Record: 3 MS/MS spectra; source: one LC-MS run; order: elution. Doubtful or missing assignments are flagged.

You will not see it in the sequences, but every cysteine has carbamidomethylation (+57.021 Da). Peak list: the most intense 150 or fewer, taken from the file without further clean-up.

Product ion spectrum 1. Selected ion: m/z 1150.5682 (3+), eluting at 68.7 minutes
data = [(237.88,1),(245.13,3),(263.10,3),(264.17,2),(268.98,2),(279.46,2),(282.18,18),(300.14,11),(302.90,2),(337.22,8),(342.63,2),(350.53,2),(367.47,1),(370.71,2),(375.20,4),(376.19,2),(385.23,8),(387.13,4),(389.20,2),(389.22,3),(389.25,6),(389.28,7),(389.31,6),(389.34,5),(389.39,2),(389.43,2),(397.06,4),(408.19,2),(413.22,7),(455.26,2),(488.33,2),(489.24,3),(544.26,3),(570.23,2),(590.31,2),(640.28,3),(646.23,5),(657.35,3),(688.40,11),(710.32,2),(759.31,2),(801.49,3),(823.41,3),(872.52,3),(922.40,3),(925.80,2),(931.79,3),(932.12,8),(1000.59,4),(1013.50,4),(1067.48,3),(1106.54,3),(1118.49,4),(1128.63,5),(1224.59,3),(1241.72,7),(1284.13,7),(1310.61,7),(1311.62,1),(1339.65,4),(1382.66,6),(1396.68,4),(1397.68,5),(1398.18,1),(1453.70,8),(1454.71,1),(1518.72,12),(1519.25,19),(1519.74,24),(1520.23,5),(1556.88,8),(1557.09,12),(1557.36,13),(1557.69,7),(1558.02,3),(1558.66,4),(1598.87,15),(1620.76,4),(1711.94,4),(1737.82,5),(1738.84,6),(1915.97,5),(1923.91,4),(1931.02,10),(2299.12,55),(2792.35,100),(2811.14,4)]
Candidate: IPAMPFPECGAMSQGYIGYHLQQAIGNELKK at M+1 [90%]
Cleavages seen: 11 of 30; Measured neutral mass: 3448.683 Da (M+1 peak)
Marked peaks: 688.40 -> y6, 801.49 -> y7, 872.52 -> y8, 1000.59 -> y9, 1128.63 -> y10, 1241.72 -> y11, 1598.87 -> y14, 1711.94 -> y15, 2792.35 -> y25, 1396.68 -> y25++, 1518.72 -> y27++, 282.18 -> b3, 413.22 -> b4, 657.35 -> b6, 1339.65 -> y24-NH3++, 264.17 -> b3-H2O, 385.23 -> a4, 300.14 -> internal PAM, 387.13 -> internal PEC, 544.26 -> internal PAMPF, 646.23 -> internal PECGAM

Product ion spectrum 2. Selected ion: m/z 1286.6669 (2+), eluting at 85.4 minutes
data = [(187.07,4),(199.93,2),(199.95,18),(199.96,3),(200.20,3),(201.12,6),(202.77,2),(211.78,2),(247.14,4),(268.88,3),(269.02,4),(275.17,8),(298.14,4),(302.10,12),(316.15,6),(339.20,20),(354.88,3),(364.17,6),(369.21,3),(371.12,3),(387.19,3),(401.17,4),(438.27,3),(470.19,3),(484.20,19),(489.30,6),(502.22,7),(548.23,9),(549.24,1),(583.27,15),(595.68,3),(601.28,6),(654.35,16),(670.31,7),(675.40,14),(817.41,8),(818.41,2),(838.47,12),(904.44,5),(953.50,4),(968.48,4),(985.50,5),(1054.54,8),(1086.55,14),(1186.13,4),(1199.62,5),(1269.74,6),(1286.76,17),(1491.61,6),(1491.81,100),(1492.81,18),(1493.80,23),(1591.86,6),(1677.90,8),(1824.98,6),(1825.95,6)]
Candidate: SIDADVFFSVPIQVTDYSVTIAGK [99%]
Mass error: +3.3 ppm; Cleavages seen: 14 of 23; Measured neutral mass: 2571.319 Da
Marked peaks: 275.17 -> y3, 489.30 -> y5, 675.40 -> y7, 838.47 -> y8, 953.50 -> y9, 1054.54 -> y10, 1491.81 -> y14, 1677.90 -> y16, 1824.98 -> y17, 201.12 -> b2, 316.15 -> b3, 387.19 -> b4, 502.22 -> b5, 601.28 -> b6, 298.14 -> b3-H2O, 484.20 -> b5-H2O, 583.27 -> b6-H2O, 187.07 -> internal DA, 247.14 -> internal VF, 302.10 -> internal DAD, 339.20 -> internal PIQ, 401.17 -> internal DADV, 438.27 -> internal VPIQ, 654.35 -> internal PIQVTD, 1492.81 -> y14 iso1

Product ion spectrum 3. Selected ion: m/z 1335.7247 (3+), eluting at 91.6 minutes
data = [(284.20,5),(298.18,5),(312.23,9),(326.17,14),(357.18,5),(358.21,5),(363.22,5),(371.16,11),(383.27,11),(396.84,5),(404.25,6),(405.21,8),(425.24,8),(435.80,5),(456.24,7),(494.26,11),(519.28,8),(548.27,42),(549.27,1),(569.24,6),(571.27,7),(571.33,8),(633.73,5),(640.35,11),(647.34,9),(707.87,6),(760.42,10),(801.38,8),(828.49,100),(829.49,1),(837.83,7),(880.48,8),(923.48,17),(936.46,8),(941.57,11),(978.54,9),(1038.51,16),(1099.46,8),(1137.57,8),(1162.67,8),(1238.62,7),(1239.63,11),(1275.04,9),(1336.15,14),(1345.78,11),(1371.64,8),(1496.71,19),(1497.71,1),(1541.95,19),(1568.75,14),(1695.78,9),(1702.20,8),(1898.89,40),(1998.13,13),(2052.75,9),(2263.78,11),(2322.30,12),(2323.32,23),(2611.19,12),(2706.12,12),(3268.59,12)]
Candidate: SGIQQTGEPASDISPIVPLDPLSLELGYALIPLVDKEK at M+2 [60%]
Measured neutral mass: 4004.152 Da (M+2 peak)
Marked peaks: 404.25 -> y3, 519.28 -> y4, 828.49 -> y7, 941.57 -> y8, 1345.78 -> y12, 2323.32 -> y21, 801.38 -> b8, 1371.64 -> b14, 298.18 -> internal ISP, 326.17 -> internal PLD, 371.16 -> internal PASD, 405.21 -> internal LGYA, 425.24 -> internal VPLD, 571.27 -> internal PASDIS, 829.49 -> y7 iso1

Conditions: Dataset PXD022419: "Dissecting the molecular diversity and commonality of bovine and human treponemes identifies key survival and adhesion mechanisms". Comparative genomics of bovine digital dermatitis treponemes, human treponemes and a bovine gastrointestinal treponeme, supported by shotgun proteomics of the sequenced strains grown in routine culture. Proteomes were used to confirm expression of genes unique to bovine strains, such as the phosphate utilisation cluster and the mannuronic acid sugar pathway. Experimental condition: organism: Treponema phagedenis; material: cell pellet. Enzymatic digestion was performed using trypsin. The peptides were measured on Q Exactive.